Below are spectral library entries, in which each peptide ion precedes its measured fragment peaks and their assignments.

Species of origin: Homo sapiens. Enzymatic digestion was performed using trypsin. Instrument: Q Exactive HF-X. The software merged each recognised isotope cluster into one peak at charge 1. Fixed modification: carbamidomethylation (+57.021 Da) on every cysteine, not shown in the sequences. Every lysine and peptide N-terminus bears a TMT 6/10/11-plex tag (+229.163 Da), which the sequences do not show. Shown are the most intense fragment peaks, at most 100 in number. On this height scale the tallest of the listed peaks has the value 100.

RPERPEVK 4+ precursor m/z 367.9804
(100.112, 5),
(101.115, 7),
(102.055, 2) "E immonium",
(110.071, 24),
(112.087, 3) "R-NH3 immonium",
(113.071, 1),
(115.087, 2),
(120.081, 6),
(136.076, 4),
(157.134, 9),
(158.093, 2),
(173.150, 2),
(175.119, 11),
(177.103, 2),
(179.642, 1),
(183.150, 1),
(185.129, 2),
(188.159, 1),
(193.639, 4) "b1^2+",
(214.308, 4),
(214.317, 4),
(227.103, 3),
(229.167, 3),
(230.170, 38) "intact tag",
(232.501, 6),
(237.169, 1),
(241.833, 3),
(247.197, 3),
(248.160, 1),
(248.181, 4),
(249.098, 2),
(256.673, 4),
(269.818, 2),
(292.105, 2),
(297.176, 2),
(306.196, 2),
(306.687, 2) "b3^2+",
(315.201, 2),
(330.234, 2),
(338.182, 6),
(358.229, 4),
(376.276, 38) "y1",
(386.258, 3),
(417.794, 2),
(424.750, 2) "b5-NH3^2+",
(433.204, 1),
(447.315, 2),
(451.778, 2),
(460.305, 6),
(473.292, 1),
(473.331, 6),
(475.344, 7) "y2",
(476.775, 2),
(485.252, 2),
(497.786, 2) "b6^2+",
(542.274, 2),
(547.812, 1),
(548.232, 2),
(556.327, 2),
(558.431, 3),
(559.321, 2),
(562.343, 2),
(586.377, 1) "y3-H2O",
(586.426, 3),
(599.294, 4),
(604.388, 1) "y3",
(612.364, 2) "b3",
(701.440, 1) "y4",
(707.430, 3),
(723.448, 7),
(726.446, 5),
(751.442, 19) "b4-NH3",
(761.477, 1),
(778.443, 10),
(789.461, 5),
(815.458, 3),
(817.451, 2),
(837.532, 3),
(904.490, 2),
(934.517, 1),
(947.663, 2),
(949.543, 11),
(956.556, 2),
(966.568, 5) "a6",
(973.582, 28),
(977.538, 25) "b6-NH3",
(986.582, 2) "y6",
(994.562, 6) "b6",
(1012.575, 7),
(1083.636, 9) "y7",
(1111.643, 16),
(1222.714, 3),
(1239.739, 8),
(1296.759, 7),
(1312.778, 35),
(1341.777, 4),
(1370.800, 10),
(1409.854, 6),
(1451.875, 3),
(1468.902, 100) "precursor"
Estimated confidence: 99%

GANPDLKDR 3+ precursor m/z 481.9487
(102.055, 2),
(110.071, 11),
(112.087, 6) "R-NH3 immonium",
(113.071, 1),
(115.087, 3),
(116.071, 4),
(133.043, 3),
(136.076, 2),
(157.109, 2) "y1-H2O",
(158.093, 10) "y1-NH3",
(167.082, 1),
(173.150, 3),
(175.119, 58) "y1",
(175.157, 1),
(176.160, 2),
(186.153, 2),
(188.160, 3),
(213.087, 4),
(230.170, 39) "intact tag",
(246.156, 2),
(262.151, 13),
(269.125, 1),
(273.120, 3) "y2-NH3",
(273.213, 2),
(287.191, 3) "b1",
(301.208, 2),
(313.244, 1),
(330.234, 4) "a2",
(330.271, 2),
(345.198, 2),
(358.229, 12) "b2",
(375.255, 2),
(376.276, 5),
(386.261, 3),
(414.269, 1),
(422.252, 2),
(429.748, 1) "y5-NH3^2+",
(430.250, 2),
(444.278, 5) "a3",
(456.338, 2),
(458.301, 3),
(471.350, 2),
(472.272, 30) "b3",
(472.786, 3),
(473.330, 3),
(488.270, 2),
(529.319, 3),
(533.285, 1),
(543.809, 1) "y7^2+",
(569.327, 2) "b4",
(572.316, 1),
(572.387, 1),
(579.328, 2) "y8^2+",
(586.312, 3),
(586.375, 9) "int(DLK)",
(602.363, 2),
(603.359, 4),
(605.374, 3),
(606.371, 4),
(612.368, 3),
(630.378, 4) "y3-NH3",
(634.845, 3),
(684.353, 27) "b5",
(689.350, 4),
(700.427, 2),
(701.431, 2),
(743.462, 2) "y4-NH3",
(760.489, 50) "y4",
(790.429, 1),
(797.434, 1) "b6",
(798.458, 2) "int(PDLKD)",
(804.448, 10),
(805.400, 3),
(806.453, 17),
(807.412, 2),
(808.409, 2),
(814.459, 2),
(828.533, 3),
(955.541, 1) "y6-NH3",
(972.569, 10) "y6",
(998.605, 2),
(1003.529, 3),
(1069.588, 3) "y7-NH3",
(1111.587, 4),
(1114.601, 2),
(1125.694, 1),
(1127.580, 2),
(1129.574, 6),
(1133.606, 4),
(1135.593, 4),
(1154.695, 3) "b7",
(1214.672, 6),
(1269.726, 16) "b8",
(1271.691, 6),
(1288.717, 75),
(1353.816, 1),
(1425.825, 1),
(1443.836, 100) "precursor",
(1669.001, 4),
(1672.012, 3)
Estimated confidence: 99%

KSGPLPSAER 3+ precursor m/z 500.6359
(100.112, 5),
(101.071, 2),
(102.055, 5) "E immonium",
(110.071, 21),
(112.087, 4) "R-NH3 immonium",
(115.086, 3),
(116.070, 5),
(136.076, 3),
(155.081, 2),
(158.092, 8) "y1-NH3",
(167.081, 2),
(173.150, 2),
(175.119, 39) "y1",
(183.149, 7),
(184.097, 5),
(188.160, 2),
(201.087, 2),
(211.144, 3),
(214.791, 4),
(226.118, 2),
(230.170, 30) "intact tag",
(235.082, 2),
(238.118, 2),
(247.129, 6),
(248.180, 2),
(252.109, 3),
(269.124, 2),
(272.171, 5),
(274.187, 9),
(288.203, 2),
(301.207, 2),
(301.243, 2),
(329.238, 5),
(376.275, 5),
(384.187, 2),
(385.171, 2) "int(PSAE)",
(401.214, 6),
(429.300, 3),
(432.312, 2),
(460.279, 5),
(460.771, 3),
(462.230, 2) "y4",
(532.254, 3),
(542.256, 3) "y5-NH3",
(544.293, 3),
(559.283, 16) "y5",
(559.433, 7) "a1",
(563.355, 11) "b7^2+",
(567.350, 2),
(576.358, 2),
(587.427, 5) "b1",
(597.335, 2),
(622.293, 2),
(646.464, 6) "a2",
(669.312, 2),
(674.460, 4) "b2",
(703.485, 5) "a3",
(718.356, 4),
(726.378, 4),
(727.383, 5),
(731.481, 20) "b3",
(769.419, 4) "y7",
(783.492, 3),
(800.537, 3) "a4",
(826.443, 4) "y8",
(828.534, 5) "b4",
(839.463, 2),
(842.482, 6),
(845.492, 2),
(872.482, 4),
(902.525, 12),
(913.474, 8) "y9",
(913.623, 29) "a5",
(926.546, 12),
(941.618, 31) "b5",
(1000.697, 6),
(1003.646, 2),
(1027.592, 7),
(1038.669, 2) "b6",
(1055.589, 24),
(1097.709, 4),
(1107.693, 5) "b7-H2O",
(1126.660, 3),
(1154.655, 7),
(1168.746, 3) "a8",
(1178.730, 2) "b8-H2O",
(1183.640, 7),
(1187.642, 1),
(1189.662, 6),
(1191.656, 2),
(1196.739, 5) "b8",
(1262.737, 2),
(1270.734, 5),
(1323.750, 2),
(1325.785, 5) "b9",
(1327.757, 2),
(1341.768, 31),
(1344.776, 53),
(1481.881, 5),
(1499.894, 100) "precursor"
Estimated confidence: 99%